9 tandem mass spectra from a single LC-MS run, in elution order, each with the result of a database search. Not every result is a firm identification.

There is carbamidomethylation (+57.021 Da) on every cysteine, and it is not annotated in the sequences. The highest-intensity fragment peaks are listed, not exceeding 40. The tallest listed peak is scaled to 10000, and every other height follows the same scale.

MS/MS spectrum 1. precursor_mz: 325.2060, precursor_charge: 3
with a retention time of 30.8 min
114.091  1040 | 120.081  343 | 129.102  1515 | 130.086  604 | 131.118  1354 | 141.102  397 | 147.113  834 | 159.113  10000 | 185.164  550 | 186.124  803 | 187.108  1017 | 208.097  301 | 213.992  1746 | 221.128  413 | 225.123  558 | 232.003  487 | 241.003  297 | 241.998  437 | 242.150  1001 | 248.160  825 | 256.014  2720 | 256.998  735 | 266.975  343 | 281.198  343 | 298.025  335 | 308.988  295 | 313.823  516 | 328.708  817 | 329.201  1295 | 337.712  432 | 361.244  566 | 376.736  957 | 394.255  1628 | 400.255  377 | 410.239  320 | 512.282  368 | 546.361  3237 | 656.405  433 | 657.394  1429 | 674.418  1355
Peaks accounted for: 129.10 -> y1-H2O, 130.09 -> y1-NH3, 147.11 -> y1, 159.11 -> a2, 186.12 -> int. GK, 187.11 -> b2, 242.15 -> int. LQ, 248.16 -> y2, 328.71 -> y6-H2O++, 329.20 -> y6-NH3++, 337.71 -> y6++, 361.24 -> y3, 394.26 -> y7++, 400.26 -> int. GKLT, 410.24 -> b4-H2O, 546.36 -> y5, 656.41 -> y6-H2O, 657.39 -> y6-NH3, 674.42 -> y6
Interpretation: SVLQGKLTK
Conf.: firm, 99%
Mass error: -0.6 ppm | Share of listed intensity explained: 66% | Backbone bonds with an ion: 6 of 8

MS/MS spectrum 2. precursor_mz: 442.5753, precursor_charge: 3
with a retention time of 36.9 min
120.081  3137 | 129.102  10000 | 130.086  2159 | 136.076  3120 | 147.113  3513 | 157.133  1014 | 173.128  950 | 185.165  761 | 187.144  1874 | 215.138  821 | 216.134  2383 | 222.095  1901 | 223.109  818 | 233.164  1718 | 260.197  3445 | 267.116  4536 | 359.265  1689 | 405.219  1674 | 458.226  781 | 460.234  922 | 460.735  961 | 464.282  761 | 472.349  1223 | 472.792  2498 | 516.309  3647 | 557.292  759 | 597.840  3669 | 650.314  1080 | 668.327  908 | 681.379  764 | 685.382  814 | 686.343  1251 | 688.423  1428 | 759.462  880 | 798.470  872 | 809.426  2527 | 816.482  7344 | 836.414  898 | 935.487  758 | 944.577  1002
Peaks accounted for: 129.10 -> y1-H2O, 130.09 -> y1-NH3, 136.08 -> Y immonium, 147.11 -> y1, 216.13 -> int. SK, 260.20 -> y2, 267.12 -> a2, 359.27 -> y3, 464.28 -> y9-NH3++, 472.35 -> y4, 472.79 -> y9++, 516.31 -> y10++, 597.84 -> y11++, 688.42 -> y6, 759.46 -> y7, 798.47 -> y8-H2O, 816.48 -> y8, 944.58 -> y9
Interpretation: MYSKGASEIVLK
Conf.: firm, 99%
Mass error: -1.5 ppm | Share of listed intensity explained: 67% | Backbone bonds with an ion: 10 of 11

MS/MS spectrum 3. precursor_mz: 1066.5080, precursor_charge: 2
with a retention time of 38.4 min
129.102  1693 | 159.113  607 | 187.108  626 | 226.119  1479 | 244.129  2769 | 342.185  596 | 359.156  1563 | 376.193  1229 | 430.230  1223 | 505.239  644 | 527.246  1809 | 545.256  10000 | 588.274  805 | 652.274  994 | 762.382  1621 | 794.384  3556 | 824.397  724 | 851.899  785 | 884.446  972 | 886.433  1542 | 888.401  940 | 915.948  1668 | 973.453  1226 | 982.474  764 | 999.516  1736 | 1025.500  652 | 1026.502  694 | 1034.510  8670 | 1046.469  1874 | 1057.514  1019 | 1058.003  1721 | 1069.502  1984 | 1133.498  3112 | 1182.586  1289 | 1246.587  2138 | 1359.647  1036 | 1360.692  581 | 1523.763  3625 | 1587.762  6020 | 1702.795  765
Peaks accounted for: 159.11 -> a2, 187.11 -> b2, 244.13 -> int. DK, 342.19 -> int. PML, 359.16 -> int. DKD, 376.19 -> y4, 430.23 -> b4, 505.24 -> y5, 527.25 -> b5-H2O, 545.26 -> b5, 588.27 -> y6-CH4SO, 652.27 -> y6, 762.38 -> y15-CH4SO++, 794.38 -> y15++, 824.40 -> y8-CH4SO, 851.90 -> y16++, 886.43 -> b8, 888.40 -> y8, 915.95 -> y17++, 973.45 -> y18++, 982.47 -> y10-CH4SO, 999.52 -> b9, 1034.51 -> precursor-CH4SO++, 1046.47 -> y10, 1057.51 -> precursor-H2O++, 1058.00 -> precursor-NH3++, 1069.50 -> y11-CH4SO, 1133.50 -> y11, 1182.59 -> y12-CH4SO, 1246.59 -> y12, 1523.76 -> y15-CH4SO, 1587.76 -> y15, 1702.80 -> y16
Interpretation: SVDKDPMLLSGTHVM(+15.99)EGSGR
Conf.: firm, 99%
Mass error: -1.1 ppm | Share of listed intensity explained: 91% | Backbone bonds with an ion: 11 of 19

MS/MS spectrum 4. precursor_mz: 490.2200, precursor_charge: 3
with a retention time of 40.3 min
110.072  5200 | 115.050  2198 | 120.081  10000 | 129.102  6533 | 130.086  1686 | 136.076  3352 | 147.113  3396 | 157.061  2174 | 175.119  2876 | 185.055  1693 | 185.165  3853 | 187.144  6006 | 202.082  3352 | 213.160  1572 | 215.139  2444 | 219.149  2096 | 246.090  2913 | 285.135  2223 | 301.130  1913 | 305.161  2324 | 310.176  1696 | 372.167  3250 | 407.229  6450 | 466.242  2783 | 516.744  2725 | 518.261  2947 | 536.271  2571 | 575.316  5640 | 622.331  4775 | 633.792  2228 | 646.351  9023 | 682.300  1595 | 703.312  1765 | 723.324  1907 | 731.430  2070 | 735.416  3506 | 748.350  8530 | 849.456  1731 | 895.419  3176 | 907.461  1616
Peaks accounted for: 110.07 -> H immonium, 120.08 -> F immonium, 129.10 -> y1-H2O, 130.09 -> y1-NH3, 136.08 -> Y immonium, 147.11 -> y1, 185.06 -> b2-NH3, 202.08 -> b2, 285.14 -> int. HF, 301.13 -> int. YH, 310.18 -> y2, 372.17 -> int. AYH, 407.23 -> y3, 516.74 -> y8++, 518.26 -> y4-H2O, 536.27 -> y4, 633.79 -> y10++, 682.30 -> y11-NH3++, 748.35 -> y6, 895.42 -> y7
Interpretation: SNAYHFPDEPYK as its M+1 isotope
Conf.: good, 85%
Next best: another sequence or form - speculative, 15%
Share of listed intensity explained: 54% | Backbone bonds with an ion: 8 of 11

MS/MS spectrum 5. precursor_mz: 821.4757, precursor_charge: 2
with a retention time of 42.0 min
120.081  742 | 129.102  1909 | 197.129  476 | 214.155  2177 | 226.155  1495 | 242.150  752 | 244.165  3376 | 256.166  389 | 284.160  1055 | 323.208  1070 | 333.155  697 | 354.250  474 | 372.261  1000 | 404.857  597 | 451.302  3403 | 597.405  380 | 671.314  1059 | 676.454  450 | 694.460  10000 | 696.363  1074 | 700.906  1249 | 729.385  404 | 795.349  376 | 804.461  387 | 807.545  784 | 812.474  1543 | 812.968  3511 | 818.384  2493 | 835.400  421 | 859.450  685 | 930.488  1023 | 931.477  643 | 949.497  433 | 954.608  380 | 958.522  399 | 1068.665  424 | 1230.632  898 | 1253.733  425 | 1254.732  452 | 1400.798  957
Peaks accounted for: 120.08 -> F immonium, 129.10 -> y1-H2O, 214.16 -> a2, 226.16 -> y2-H2O, 242.15 -> b2, 244.17 -> y2, 323.21 -> int. PPK, 333.16 -> int. FGQ, 354.25 -> y3-H2O, 372.26 -> y3, 451.30 -> int. PPKK, 597.41 -> y5, 671.31 -> b6-NH3, 694.46 -> y6, 700.91 -> y12++, 807.55 -> y7, 812.47 -> precursor-H2O++, 812.97 -> precursor-NH3++, 818.38 -> b7-NH3, 835.40 -> b7, 930.49 -> b8-H2O, 954.61 -> y8, 1068.67 -> y9, 1253.73 -> y11, 1254.73 -> y11 isotope, 1400.80 -> y12
Interpretation: QIFGQNFIPPKKPK
Conf.: firm, 99%
Mass error: -2.1 ppm | Share of listed intensity explained: 84% | Backbone bonds with an ion: 9 of 13

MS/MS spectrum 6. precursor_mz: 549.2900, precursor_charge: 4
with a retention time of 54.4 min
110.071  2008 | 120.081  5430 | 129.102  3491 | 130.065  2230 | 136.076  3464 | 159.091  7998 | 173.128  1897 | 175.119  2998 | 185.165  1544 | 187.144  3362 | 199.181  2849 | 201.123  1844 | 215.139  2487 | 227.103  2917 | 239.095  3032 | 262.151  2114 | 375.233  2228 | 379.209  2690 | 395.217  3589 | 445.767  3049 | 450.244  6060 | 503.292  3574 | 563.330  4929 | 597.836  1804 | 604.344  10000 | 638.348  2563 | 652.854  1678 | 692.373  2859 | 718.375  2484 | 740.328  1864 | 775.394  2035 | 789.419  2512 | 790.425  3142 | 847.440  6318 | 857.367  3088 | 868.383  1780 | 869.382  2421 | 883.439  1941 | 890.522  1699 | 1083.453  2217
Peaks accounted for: 110.07 -> H immonium, 159.09 -> W immonium, 175.12 -> y1, 262.15 -> y2, 375.23 -> y3, 445.77 -> b8++, 503.29 -> y4, 604.34 -> y5, 790.43 -> y6, 847.44 -> y7, 890.52 -> b8
Interpretation: HKIPVMALVGN(+0.98)DAGWTQISR
Conf.: fair, 75%
Next best: HKIPVMALVGNDAGWTQISR as its M+1 isotope - speculative, 15%
Either deamidation, or the instrument picked a heavier isotope.

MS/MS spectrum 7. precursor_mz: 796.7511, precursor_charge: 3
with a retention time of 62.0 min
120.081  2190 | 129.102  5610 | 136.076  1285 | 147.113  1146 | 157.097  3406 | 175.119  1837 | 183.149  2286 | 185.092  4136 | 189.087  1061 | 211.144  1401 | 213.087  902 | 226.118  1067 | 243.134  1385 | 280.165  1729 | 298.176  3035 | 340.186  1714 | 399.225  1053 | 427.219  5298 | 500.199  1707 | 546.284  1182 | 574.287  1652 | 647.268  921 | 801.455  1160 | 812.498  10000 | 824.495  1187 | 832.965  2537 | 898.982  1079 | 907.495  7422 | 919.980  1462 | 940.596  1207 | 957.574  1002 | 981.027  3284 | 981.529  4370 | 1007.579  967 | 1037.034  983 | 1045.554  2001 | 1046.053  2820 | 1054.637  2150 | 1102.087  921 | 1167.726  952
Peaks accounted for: 120.08 -> F immonium, 157.10 -> a2, 175.12 -> y1, 183.15 -> int. PI-CO, 185.09 -> b2, 211.14 -> int. PI, 213.09 -> int. PD, 243.13 -> int. IE, 280.17 -> b3-H2O, 298.18 -> b3, 340.19 -> int. PIE, 399.23 -> a4, 427.22 -> b4, 500.20 -> int. PDTAD, 574.29 -> b5, 647.27 -> int. PDTADF, 801.46 -> y14++, 812.50 -> y7, 898.98 -> y16-NH3++, 907.50 -> y16++, 940.60 -> y8, 981.03 -> y17++, 981.53 -> y17++ isotope, 1037.03 -> y18-NH3++, 1045.55 -> y18++, 1046.05 -> y18++ isotope, 1054.64 -> y9, 1102.09 -> y19++, 1167.73 -> y10
Interpretation: SPIEFPDTADFLNKPSVILQR as its M+1 isotope
Conf.: good, 90%
Share of listed intensity explained: 80% | Backbone bonds with an ion: 10 of 20

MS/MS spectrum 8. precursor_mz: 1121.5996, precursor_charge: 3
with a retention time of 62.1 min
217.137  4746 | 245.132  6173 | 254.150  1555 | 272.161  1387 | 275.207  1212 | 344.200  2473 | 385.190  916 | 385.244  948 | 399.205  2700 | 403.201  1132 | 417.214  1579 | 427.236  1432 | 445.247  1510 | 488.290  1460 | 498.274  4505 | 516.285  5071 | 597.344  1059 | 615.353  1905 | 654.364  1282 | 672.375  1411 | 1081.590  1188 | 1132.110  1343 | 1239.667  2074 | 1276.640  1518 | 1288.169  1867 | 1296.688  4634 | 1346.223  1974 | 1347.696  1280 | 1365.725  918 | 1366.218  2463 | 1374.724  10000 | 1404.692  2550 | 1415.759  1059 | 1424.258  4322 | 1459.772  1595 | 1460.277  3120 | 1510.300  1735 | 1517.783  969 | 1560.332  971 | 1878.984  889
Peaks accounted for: 217.14 -> a2, 245.13 -> b2, 254.15 -> int. VTA-H2O, 272.16 -> int. VTA, 275.21 -> y2, 344.20 -> b3, 385.24 -> int. LVTA, 427.24 -> b4-H2O, 445.25 -> b4, 488.29 -> a5, 498.27 -> b5-H2O, 516.29 -> b5, 597.34 -> b6-H2O, 615.35 -> b6, 654.36 -> b7-H2O, 672.38 -> b7, 1081.59 -> y20++, 1132.11 -> y21++, 1239.67 -> y23++, 1276.64 -> y11, 1288.17 -> y24-NH3++, 1296.69 -> y24++, 1346.22 -> y25++, 1365.73 -> y26-H2O++, 1366.22 -> y26-NH3++, 1374.72 -> y26++, 1404.69 -> y13, 1415.76 -> y27-NH3++, 1424.26 -> y27++, 1459.77 -> y28++, 1460.28 -> y28++ isotope, 1510.30 -> y29++, 1517.78 -> y14, 1878.98 -> y17
Interpretation: MLVTAVGVNSQTGIIFTLLGAGGEEEEKKDKK
Conf.: firm, 99%
Mass error: -1.0 ppm | Share of listed intensity explained: 91% | Backbone bonds with an ion: 15 of 31

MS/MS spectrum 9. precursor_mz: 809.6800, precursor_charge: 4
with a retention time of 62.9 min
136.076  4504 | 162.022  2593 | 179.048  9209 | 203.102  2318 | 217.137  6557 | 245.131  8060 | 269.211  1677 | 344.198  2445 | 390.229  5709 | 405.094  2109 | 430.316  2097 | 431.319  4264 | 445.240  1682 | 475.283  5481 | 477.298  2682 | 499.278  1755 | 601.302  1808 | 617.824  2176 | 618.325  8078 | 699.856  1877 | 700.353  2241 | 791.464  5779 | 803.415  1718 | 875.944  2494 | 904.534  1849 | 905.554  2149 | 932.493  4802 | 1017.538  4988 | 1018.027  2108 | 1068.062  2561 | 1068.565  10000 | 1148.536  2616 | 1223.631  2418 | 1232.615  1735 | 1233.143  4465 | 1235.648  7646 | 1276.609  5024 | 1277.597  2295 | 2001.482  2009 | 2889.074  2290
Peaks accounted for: 217.14 -> a2, 245.13 -> b2, 344.20 -> b3, 390.23 -> y3, 445.24 -> b4, 875.94 -> y16++, 932.49 -> y17++, 1017.54 -> y19++, 1068.06 -> y20++, 1068.57 -> y20++ isotope, 1148.54 -> y10, 1223.63 -> y23-H2O++, 1232.62 -> y23++, 1276.61 -> y12
Interpretation: MLVTAVGVNSQTGIIFTLLGAGGEEEEKKDK as its M+1 isotope
Conf.: good, 90%
Share of listed intensity explained: 41% | Backbone bonds with an ion: 11 of 30

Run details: Sample organism: Homo sapiens. Cleavage enzyme: trypsin. Spectra were acquired by HCD fragmentation.